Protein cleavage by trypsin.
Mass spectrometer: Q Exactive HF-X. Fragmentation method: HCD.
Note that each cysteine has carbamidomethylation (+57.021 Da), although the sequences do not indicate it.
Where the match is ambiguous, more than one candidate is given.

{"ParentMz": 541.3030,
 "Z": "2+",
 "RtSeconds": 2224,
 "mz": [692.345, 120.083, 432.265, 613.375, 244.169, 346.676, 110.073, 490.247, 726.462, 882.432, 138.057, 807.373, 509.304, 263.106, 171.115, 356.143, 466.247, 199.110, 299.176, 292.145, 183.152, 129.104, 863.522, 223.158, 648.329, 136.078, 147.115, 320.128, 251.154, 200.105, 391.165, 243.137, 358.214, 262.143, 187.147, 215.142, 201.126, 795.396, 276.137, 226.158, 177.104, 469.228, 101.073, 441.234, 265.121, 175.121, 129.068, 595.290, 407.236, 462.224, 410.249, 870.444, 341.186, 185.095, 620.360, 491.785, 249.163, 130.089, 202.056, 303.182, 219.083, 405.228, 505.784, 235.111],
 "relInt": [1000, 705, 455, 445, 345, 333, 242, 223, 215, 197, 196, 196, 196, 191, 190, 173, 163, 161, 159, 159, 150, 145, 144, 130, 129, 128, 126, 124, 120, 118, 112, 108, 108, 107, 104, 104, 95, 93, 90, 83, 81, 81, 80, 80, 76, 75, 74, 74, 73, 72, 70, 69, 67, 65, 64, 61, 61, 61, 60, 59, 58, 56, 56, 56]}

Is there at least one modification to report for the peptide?
Yes. The peptide carries the following: oxidation on M2.

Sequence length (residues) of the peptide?
Its length is 10 residues.

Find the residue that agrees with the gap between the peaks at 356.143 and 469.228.
The observed gap, 113.085, agrees with the residue mass of leucine or isoleucine (L/I), 113.084.

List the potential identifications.
* AM(ox)HIAAINPK (99%)

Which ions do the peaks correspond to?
{"y1": 147.12, "y2": 244.17, "y3": 358.21, "y6": 613.38, "y7": 726.46, "y8": 863.52, "y8^2+": 432.27, "y9^2+": 505.78, "b2": 219.08, "b3": 356.14, "b4": 469.23, "y1-H2O": 129.10, "y1-NH3": 130.09, "y2-H2O": 226.16, "y3-NH3": 341.19, "b3-CH4SO": 292.15, "b4-CH4SO": 405.23, "a4": 441.23, "precursor-CH4SO^2+": 509.30, "int(AIN)": 299.18, "imm H": 110.07}